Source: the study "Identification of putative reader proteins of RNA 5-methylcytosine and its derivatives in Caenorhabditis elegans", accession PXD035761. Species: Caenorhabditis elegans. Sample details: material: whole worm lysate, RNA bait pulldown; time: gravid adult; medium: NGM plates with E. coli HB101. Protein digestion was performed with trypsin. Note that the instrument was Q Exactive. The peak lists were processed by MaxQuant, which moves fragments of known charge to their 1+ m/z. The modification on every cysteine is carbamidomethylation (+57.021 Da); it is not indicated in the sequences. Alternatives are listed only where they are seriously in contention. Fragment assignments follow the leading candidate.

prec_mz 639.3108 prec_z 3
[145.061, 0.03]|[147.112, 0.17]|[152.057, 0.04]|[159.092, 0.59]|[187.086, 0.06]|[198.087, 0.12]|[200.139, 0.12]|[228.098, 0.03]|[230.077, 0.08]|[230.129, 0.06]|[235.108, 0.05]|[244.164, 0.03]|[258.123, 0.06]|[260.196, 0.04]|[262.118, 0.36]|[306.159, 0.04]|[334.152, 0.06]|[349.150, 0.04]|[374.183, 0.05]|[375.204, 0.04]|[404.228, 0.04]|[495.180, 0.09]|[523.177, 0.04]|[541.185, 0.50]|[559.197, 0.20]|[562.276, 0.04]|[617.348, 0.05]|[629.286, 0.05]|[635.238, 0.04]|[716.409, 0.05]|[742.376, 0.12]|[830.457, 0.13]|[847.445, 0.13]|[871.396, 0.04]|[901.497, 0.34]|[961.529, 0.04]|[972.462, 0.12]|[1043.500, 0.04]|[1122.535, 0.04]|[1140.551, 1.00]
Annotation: [(147.112, "y1 +K"), (629.286, "y5"), (742.376, "y6 +L"), (972.462, "y8 +TE"), (1043.500, "y9 +A"), (1140.551, "y10 +P"), (145.061, "b2 +GS"), (1122.535, "y10-H2O"), (198.087, "b3-H2O"), (230.129, "internal AW-CO"), (258.123, "internal AW"), (262.118, "internal FN"), (306.159, "internal WF-CO"), (334.152, "internal WF"), (375.204, "internal FNL"), (159.092, "W immonium")]
Possible sequences:
* GSAWFNLPATELTDEHK [90%]
Error: -0.3 ppm | Cleavages seen: 7 of 16 | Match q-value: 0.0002 | Source protein: Fcf2 pre-rRNA processing C-terminal domain-containing protein (CELE_Y49F6B.2, Q9N4U1) | Order taken from the database: G1-S2, A3-L7, T10-E11, T13-H16